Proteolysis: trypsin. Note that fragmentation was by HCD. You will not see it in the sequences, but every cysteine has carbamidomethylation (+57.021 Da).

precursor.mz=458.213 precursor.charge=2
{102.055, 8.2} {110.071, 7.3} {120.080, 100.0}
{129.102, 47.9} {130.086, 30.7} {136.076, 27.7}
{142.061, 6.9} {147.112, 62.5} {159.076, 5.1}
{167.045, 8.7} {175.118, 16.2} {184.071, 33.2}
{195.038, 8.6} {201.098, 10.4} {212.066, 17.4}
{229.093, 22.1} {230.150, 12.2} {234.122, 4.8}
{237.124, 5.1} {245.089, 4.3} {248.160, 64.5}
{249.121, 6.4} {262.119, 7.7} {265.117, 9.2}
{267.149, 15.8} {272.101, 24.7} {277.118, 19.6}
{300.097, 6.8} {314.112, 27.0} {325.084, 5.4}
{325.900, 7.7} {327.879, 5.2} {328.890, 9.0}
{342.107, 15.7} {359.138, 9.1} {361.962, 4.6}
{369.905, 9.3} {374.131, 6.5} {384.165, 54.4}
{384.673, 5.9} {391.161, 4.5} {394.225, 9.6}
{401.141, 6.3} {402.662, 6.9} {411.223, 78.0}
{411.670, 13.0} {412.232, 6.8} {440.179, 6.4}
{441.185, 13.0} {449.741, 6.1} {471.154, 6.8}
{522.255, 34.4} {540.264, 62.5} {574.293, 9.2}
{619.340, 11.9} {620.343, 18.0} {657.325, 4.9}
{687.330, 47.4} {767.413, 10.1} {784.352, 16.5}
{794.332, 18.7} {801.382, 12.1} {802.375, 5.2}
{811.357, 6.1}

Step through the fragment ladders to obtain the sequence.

Precursor record: m/z 458.213 | charge 2+ | neutral mass 914.411 Da.

From a start of water plus a proton (19.018), the y ions read from the C-terminal end:
y1 147.112: +128.094 = K
y2 248.160: +101.048 = T
y3 411.223: +163.063 = Y
y4 540.264: +129.041 = E
y5 687.330: +147.066 = F
y6 801.382: +114.052 = N
MH+ - last y ion: 114.04 = N

The match is NNFEYTK (calculated mass 914.413 Da).

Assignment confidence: 0.99
Peak labels:
120.080,imm F
411.223,y3
248.160,y2
147.112,y1
540.264,y4
129.102,y1-H2O
687.330,y5
522.255,y4-H2O
130.086,y1-NH3
136.076,imm Y
229.093,b2
277.118,internal FE
212.066,b2-NH3
784.352,y6-NH3
230.150,y2-H2O
801.382,y6
201.098,a2
265.117,internal YT
359.138,b3-NH3
102.055,imm E
262.119,internal NF
440.179,internal FEY
249.121,internal FE-CO
237.124,internal YT-CO
234.122,internal NF-CO
391.161,internal NFE